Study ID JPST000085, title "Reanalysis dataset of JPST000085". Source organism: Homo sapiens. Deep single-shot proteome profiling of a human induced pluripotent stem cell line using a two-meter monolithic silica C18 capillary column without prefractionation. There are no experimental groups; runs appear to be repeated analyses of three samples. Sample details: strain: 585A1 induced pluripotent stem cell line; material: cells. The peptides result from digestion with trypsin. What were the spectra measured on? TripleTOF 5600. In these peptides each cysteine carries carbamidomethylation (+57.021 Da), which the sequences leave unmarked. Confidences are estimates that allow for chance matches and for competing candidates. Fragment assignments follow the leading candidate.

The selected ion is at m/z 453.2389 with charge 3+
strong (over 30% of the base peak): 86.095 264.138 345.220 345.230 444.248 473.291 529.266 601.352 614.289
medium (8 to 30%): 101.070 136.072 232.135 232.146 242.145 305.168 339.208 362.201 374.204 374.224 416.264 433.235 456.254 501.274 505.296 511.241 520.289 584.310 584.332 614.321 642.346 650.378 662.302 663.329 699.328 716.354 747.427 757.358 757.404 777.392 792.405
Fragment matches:
  345.220 y3 +LGR
  473.291 y4 +Q
  601.352 y5 +Q
  242.145 b2 +LQ
  529.266 b5 +GET
  642.346 b6 +L
  757.358 b7 +D
  456.254 y4-NH3
  584.310 y5-NH3
  511.241 b5-H2O
  86.095 imm L/I
  101.070 imm Q
Sequence: LQGETLDQQLGR
Conf.: confident, 99%
Mods: none | Calculated monoisotopic mass: 1356.6997 Da | Matched intensity: 31% | Protein: NPC intracellular cholesterol transporter 1 (NPC1, O15118) | Residues: 715-726 | Taxon: Homo sapiens | Measured neutral mass: 1356.695 Da | Residues the ladder does not order: L1-Q2, G3-T5, L10-R12